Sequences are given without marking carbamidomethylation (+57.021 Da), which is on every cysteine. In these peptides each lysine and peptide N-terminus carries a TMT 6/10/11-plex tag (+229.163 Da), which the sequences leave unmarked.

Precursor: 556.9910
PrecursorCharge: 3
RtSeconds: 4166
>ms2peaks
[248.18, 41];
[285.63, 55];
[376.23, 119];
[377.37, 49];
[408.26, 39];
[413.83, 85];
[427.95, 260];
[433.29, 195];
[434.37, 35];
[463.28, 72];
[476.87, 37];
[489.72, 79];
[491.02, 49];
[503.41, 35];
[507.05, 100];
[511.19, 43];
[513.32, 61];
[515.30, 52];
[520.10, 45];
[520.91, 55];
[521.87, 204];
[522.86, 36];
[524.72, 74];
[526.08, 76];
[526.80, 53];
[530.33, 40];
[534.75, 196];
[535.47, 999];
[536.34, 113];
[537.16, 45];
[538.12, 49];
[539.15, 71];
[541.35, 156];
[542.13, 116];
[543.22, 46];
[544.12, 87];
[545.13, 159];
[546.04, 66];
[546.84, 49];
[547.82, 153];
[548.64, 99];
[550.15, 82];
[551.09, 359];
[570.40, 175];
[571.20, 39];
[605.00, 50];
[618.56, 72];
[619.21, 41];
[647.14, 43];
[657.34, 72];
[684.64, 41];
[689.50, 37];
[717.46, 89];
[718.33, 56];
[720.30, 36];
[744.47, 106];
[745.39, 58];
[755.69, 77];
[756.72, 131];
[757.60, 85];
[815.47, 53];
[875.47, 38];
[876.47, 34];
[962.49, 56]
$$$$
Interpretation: FLQVHASSGHK 99%
Calculated mass: 1667.9513 Da
Precursor error: -0.1 ppm
Explained intensity: 30%
Bond coverage: 7 of 10
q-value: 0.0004
Taxon: Homo sapiens
Observed mass: 1667.951 Da
Explained peaks: precursor-H2O+++ 551.09 | b5++ 427.95 | y3 570.40 | b8-H2O++ 541.35 | y1 376.23 | y5 744.47 | b7++ 507.05 | b4 717.46 | b8++ 550.15 | b6++ 463.28 | y4 657.34 | y2 513.32 | y5 M+1 745.39 | y6 815.47 | y6++ 408.26 | y7++ 476.87

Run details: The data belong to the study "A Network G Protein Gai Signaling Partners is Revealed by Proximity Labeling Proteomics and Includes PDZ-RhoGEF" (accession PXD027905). The sample was taken from Homo sapiens. Proteins were cut into peptides with trypsin. Instrument: Orbitrap Fusion (fragmentation by CID). Expect fragment mass errors of up to 0.5 m/z.